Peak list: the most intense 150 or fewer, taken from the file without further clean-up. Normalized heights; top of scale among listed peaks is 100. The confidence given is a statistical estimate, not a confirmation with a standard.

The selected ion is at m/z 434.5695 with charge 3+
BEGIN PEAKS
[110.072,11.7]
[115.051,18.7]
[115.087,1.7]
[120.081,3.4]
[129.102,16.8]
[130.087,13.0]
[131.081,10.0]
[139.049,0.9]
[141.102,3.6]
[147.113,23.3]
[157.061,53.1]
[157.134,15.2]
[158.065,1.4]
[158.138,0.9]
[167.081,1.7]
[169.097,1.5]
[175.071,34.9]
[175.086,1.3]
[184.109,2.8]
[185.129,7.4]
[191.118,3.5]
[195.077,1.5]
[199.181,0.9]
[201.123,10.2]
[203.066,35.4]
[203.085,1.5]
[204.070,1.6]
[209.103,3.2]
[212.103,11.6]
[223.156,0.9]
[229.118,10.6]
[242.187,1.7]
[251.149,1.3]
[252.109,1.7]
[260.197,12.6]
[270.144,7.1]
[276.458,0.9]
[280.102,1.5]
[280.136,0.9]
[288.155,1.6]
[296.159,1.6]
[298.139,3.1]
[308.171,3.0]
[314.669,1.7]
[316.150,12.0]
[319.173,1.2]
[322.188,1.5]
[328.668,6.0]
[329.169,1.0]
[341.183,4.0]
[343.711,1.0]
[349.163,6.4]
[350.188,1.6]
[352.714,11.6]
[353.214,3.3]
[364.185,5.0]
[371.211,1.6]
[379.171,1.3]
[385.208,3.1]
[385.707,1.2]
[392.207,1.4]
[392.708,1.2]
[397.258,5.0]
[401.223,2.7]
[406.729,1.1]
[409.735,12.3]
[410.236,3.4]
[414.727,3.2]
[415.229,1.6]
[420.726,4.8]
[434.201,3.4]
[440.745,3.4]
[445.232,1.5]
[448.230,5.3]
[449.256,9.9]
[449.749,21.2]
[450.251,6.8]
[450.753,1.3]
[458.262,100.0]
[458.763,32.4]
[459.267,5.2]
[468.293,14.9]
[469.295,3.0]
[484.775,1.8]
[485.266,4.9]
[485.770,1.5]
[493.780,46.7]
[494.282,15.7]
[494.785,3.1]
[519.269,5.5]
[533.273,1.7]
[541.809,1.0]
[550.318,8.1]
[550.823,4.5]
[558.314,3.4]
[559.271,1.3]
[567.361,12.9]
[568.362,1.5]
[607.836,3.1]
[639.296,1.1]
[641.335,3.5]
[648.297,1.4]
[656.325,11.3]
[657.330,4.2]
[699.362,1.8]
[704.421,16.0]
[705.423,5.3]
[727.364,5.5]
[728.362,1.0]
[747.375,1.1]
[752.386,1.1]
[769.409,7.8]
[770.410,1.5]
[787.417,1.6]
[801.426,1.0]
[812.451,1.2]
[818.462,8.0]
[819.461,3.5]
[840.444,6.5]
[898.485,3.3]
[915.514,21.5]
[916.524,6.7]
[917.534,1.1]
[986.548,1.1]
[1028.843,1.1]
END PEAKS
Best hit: SDLAPNHVAHIK
How sure: near certain, 99%
Mods: none
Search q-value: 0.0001
Neutral mass: 1300.687 Da
Residues whose order the peaks leave open: none
Fragment assignments: 147.113: y1 +K, 260.197: y2 +I, 397.258: y3 +H, 468.293: y4 +A, 567.361: y5 +V, 704.421: y6 +H, 352.714: y6++, 818.462: y7 +N, 409.735: y7++, 915.514: y8 +P, 458.262: y8++, 986.548: y9 +A, 493.780: y9++, 550.318: y10++ +L, 607.836: y11++ +D, 203.066: b2 +SD, 316.150: b3 +L, 129.102: y1-H2O, 130.087: y1-NH3, 242.187: y2-H2O, 401.223: y7-NH3++, 898.485: y8-NH3, 449.749: y8-NH3++, 485.266: y9-NH3++, 541.809: y10-NH3++, 298.139: b3-H2O, 175.071: a2, 288.155: a3, 141.102: internal AP-CO, 157.134: internal LA-CO, 169.097: internal AP, 184.109: internal PN-CO, 185.129: internal LA, 201.123: internal DL-CO, 209.103: internal AH, 212.103: internal PN, 223.156: internal HI-CO, 229.118: internal DL, 251.149: internal HI, 252.109: internal NH, 308.171: internal HVA, 322.188: internal AHI, 349.163: internal PNH, 445.232: internal HVAH, 448.230: internal PNHV, 519.269: internal PNHVA, 656.325: internal PNHVAH, 110.072: imm(H), 158.138: internal LA-CO isotope, 204.070: b2 isotope, 353.214: y6++ isotope, 410.236: y7++ isotope, 450.251: y8-NH3++ isotope, 450.753: y8-NH3++ 2nd isotope, 458.763: y8++ isotope, 459.267: y8++ 2nd isotope, 469.295: y4 isotope, 485.770: y9-NH3++ isotope, 494.282: y9++ isotope, 494.785: y9++ 2nd isotope, 550.823: y10++ isotope, 568.362: y5 isotope, 657.330: internal PNHVAH isotope, 705.423: y6 isotope, 819.461: y7 isotope, 916.524: y8 isotope, 917.534: y8 2nd isotope

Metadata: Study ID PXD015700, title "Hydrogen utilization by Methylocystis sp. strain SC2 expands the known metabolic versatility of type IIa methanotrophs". The sample material stems from Methylocystis hydrogenophila. Recorded for this sample: strain: SC2; material: cells. Proteolysis was carried out with trypsin. Data were collected on Q Exactive.